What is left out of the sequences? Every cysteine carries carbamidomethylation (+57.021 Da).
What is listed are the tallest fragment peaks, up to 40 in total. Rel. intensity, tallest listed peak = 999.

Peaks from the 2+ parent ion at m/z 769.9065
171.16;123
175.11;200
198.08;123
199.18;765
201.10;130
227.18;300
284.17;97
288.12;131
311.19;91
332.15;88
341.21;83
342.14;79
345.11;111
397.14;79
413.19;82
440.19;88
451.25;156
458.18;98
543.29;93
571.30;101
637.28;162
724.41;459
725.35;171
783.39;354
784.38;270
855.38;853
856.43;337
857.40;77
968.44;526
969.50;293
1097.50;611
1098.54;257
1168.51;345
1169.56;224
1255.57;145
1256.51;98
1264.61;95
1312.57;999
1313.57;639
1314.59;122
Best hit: LLGSAEIMSWYIR
Match confidence: confident
PTMs: none
Elemental formula: C71H111N17O19S
Precursor error: +1.4 ppm
Matched intensity: 79%
Protein: Anion-transporting ATPase (Tery_0875, Q117P6)
Fragment annotation: 1312.57 -> y11, 855.38 -> y6, 199.18 -> a2, 1313.57 -> y11 13C, 1097.50 -> y8, 968.44 -> y7, 724.41 -> y5, 1168.51 -> y9, 856.43 -> y6 13C, 227.18 -> b2, 969.50 -> y7 13C, 1098.54 -> y8 13C, 1169.56 -> y9 13C, 175.11 -> y1, 725.35 -> y5 13C, 637.28 -> y4, 451.25 -> y3, 1255.57 -> y10, 288.12 -> y2, 571.30 -> b6, 1256.51 -> y10 13C, 284.17 -> b3, 543.29 -> a6

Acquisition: Material from Trichodesmium erythraeum IMS101 was analysed. Sample details: strain: IMS101. Protein digestion was performed with trypsin. Instrument: Orbitrap Fusion. Fragment m/z values are accurate only to about 0.5.